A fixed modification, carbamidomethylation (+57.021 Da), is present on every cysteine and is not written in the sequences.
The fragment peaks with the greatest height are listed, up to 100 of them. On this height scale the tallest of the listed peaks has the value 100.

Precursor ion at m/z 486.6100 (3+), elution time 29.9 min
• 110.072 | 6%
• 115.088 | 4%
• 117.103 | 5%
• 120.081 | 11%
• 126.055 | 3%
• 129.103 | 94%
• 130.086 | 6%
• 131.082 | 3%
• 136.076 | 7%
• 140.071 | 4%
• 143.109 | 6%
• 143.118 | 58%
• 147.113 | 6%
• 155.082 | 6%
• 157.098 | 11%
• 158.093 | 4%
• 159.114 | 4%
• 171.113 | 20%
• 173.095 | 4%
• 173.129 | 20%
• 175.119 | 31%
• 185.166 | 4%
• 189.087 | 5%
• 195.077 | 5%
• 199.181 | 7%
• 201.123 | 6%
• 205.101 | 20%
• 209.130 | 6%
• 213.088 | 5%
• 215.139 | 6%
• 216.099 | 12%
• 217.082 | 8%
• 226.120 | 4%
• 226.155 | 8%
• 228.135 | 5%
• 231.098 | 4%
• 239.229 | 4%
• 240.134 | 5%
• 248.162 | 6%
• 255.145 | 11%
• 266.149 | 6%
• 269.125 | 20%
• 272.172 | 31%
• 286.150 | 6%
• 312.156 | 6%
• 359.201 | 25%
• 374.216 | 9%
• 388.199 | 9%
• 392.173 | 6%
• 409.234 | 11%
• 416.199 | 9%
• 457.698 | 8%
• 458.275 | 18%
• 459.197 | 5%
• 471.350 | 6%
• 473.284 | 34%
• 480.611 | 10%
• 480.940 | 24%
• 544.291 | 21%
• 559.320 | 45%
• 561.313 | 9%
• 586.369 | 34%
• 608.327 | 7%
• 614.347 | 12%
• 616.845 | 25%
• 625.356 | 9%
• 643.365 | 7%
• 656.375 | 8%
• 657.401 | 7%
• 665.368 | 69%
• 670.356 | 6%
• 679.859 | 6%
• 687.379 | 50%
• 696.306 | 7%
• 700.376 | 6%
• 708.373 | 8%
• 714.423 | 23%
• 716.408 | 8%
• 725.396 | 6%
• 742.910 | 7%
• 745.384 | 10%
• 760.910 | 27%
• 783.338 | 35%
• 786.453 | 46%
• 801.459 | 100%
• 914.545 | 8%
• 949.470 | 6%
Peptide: KPGNFKVQTVSPR
Probability correct: 90%
Other possibilities: n/a
Mods: none; Formula: C65H108N20O18; Monoisotopic mass: 1456.8150 Da; Precursor error: -4.7 ppm; Backbone bonds with an ion: 10 of 12; Source protein: Pleckstrin homology domain-containing family A member 1 (PLEKHA1, Q9HB21); Taxon: Homo sapiens; Neutral mass: 1456.808 Da; Order not shown by the fragments: G3-F5
Identified fragments: y12++ at 665.368, y6 at 687.379, y7 at 786.453, y5 at 559.320, y1 at 175.119, y2 at 272.172, y11++ at 616.845, y3 at 359.201, p-NH3+++ at 480.940, b5 at 544.291, int PGN at 269.125, y4 at 458.275, y2-NH3 at 255.145, F immonium at 120.081, p-H2O+++ at 480.611, y8 at 914.545, b2 at 226.155, y11-NH3++ at 608.327, b3-NH3 at 266.149, y6-NH3 at 670.356, b2-NH3 at 209.130, y1-NH3 at 158.093

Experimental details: This one is from Homo sapiens. Ion dissociation was performed by HCD.